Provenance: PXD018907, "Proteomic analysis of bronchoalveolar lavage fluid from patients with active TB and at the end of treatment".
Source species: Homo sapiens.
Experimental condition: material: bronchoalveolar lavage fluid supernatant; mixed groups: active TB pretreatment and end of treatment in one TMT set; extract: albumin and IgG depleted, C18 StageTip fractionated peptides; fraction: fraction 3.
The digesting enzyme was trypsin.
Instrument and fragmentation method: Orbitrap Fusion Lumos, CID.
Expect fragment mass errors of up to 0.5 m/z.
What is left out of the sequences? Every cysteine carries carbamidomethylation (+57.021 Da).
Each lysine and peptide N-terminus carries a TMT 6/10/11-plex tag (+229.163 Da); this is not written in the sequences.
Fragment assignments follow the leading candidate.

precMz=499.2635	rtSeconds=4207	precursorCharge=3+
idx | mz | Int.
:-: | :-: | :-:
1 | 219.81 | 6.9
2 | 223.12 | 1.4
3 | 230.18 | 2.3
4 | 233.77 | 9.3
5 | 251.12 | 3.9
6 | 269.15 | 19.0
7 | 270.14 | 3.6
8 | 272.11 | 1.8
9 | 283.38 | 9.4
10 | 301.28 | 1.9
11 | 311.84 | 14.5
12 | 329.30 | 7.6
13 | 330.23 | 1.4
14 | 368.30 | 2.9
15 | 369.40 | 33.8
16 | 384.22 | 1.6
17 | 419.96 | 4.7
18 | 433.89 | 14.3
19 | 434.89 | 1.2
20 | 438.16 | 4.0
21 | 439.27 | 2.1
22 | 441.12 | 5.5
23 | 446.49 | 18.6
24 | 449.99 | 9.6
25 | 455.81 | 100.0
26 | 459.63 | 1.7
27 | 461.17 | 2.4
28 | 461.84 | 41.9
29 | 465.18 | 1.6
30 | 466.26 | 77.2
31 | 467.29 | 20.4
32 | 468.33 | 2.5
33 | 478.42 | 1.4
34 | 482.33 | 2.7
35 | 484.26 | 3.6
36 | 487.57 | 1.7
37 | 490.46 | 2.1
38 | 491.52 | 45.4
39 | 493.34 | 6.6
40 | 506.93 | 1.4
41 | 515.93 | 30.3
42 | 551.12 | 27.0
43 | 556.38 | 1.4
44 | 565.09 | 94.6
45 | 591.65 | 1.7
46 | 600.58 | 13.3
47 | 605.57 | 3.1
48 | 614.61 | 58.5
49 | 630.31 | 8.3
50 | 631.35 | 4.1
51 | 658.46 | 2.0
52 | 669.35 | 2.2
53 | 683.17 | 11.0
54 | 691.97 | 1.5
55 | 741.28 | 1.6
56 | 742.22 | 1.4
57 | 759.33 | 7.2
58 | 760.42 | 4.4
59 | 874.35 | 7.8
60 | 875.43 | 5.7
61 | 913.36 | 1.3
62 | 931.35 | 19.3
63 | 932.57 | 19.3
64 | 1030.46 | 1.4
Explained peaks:
b2 2+: 233.77
y2-H2O: 251.12
y2: 269.15
b3 2+: 283.38
b4 2+: 311.84
b1: 329.30
y3: 368.30
b5 2+: 369.40
b6 2+: 433.89
b10 3+: 455.81
b2 or y8 2+: 466.26
b7-H2O 2+: 482.33
b7 2+: 491.52
prec-H2O 3+: 493.34
y9 2+: 515.93
b8 2+: 565.09
b9 2+: 614.61
y5: 630.31
y5 isotope: 631.35
b10 2+: 683.17
y6: 759.33
y6 isotope: 760.42
y7: 874.35
y8: 931.35
y9: 1030.46
Proposed sequence: VHVGDEDFVHL
Chance of being right: 0.99
Precursor error: +1.1 ppm; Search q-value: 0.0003; Protein match: Cystatin-B (CSTB, P04080); Taxon: Homo sapiens; Observed mass: 1494.769 Da; Termini: one end was not made by the enzyme; Stretches of unproven order: none